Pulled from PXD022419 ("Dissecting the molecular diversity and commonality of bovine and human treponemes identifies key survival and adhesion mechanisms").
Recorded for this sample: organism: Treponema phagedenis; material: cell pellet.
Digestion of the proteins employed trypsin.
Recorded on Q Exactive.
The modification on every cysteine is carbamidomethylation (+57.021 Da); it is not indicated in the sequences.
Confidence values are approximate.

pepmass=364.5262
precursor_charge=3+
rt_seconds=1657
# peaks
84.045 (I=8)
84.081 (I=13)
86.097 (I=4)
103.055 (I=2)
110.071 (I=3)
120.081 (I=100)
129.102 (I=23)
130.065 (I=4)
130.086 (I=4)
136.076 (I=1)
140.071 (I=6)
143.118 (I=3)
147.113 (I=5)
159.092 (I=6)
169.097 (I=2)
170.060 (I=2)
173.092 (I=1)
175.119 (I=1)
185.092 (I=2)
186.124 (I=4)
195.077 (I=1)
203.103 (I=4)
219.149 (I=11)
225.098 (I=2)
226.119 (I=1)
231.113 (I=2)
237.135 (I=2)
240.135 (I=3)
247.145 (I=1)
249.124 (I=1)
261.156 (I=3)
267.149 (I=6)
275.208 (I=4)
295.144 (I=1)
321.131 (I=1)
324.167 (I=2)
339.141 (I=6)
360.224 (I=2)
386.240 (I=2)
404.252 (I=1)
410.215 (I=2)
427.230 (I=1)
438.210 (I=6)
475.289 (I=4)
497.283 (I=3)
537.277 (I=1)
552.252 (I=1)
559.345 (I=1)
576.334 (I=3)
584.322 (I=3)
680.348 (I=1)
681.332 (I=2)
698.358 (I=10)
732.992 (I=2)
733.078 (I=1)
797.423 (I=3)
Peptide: FFVNSHVNK
Reliability: 99%
Monoisotopic mass: 1090.5560 Da
Precursor error: +0.7 ppm
Matched intensity: 71%
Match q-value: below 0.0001
Observed mass: 1090.557 Da
Identified fragments: 147.113 y1 | 261.156 y2 | 360.224 y3 | 497.283 y4 | 698.358 y6 | 797.423 y7 | 295.144 b2 | 129.102 y1-H2O | 130.086 y1-NH3 | 680.348 y6-H2O | 681.332 y6-NH3 | 267.149 a2 | 219.149 internal FV-CO | 225.098 internal SH | 237.135 internal HV | 247.145 internal FV | 321.131 internal NSH-H2O | 324.167 internal SHV | 339.141 internal NSH | 438.210 internal VNSH | 84.081 imm K-NH3 | 110.071 imm H | 120.081 imm F